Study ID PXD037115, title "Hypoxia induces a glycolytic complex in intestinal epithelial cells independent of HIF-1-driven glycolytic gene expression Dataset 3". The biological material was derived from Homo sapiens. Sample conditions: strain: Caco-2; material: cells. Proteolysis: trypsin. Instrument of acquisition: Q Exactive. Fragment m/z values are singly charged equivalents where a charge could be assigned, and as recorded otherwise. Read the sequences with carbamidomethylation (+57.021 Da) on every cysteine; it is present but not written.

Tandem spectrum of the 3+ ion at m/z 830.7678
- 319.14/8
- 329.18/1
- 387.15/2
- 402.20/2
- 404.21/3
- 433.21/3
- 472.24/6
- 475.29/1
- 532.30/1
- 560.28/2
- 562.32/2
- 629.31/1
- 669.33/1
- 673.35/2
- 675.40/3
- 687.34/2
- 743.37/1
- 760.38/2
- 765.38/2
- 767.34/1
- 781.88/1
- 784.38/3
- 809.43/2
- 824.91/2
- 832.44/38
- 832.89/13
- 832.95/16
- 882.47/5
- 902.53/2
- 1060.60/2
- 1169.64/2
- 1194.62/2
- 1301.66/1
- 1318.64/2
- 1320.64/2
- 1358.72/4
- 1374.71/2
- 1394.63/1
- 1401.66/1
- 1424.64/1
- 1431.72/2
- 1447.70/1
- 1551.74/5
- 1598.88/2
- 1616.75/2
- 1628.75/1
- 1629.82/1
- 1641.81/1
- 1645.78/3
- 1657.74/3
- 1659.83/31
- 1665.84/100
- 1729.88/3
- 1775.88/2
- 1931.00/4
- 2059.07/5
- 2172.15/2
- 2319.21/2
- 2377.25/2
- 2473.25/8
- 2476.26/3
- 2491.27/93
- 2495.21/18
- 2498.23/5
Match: NGFIQSLKDD(me)PSQSTNVLGEAKK
ID confidence: 0.15
Not ruled out: NGFIQSLKD(me)DPSQSTNVLGEAKK (0.15); NGFIQSLK(me)DDPSQSTNVLGEAKK (0.10)
Localization is not certain.
Observed mass: 2489.282 Da
Assigned peaks (first sequence): b3 = 319.14, y19 = 2059.07, y13 = 1358.72, y18 = 1931.00, y20 = 2172.15, b5 = 560.28, y21 = 2319.21, y5 = 532.30, b7-NH3 = 743.37, y4 = 475.29, b6-H2O = 629.31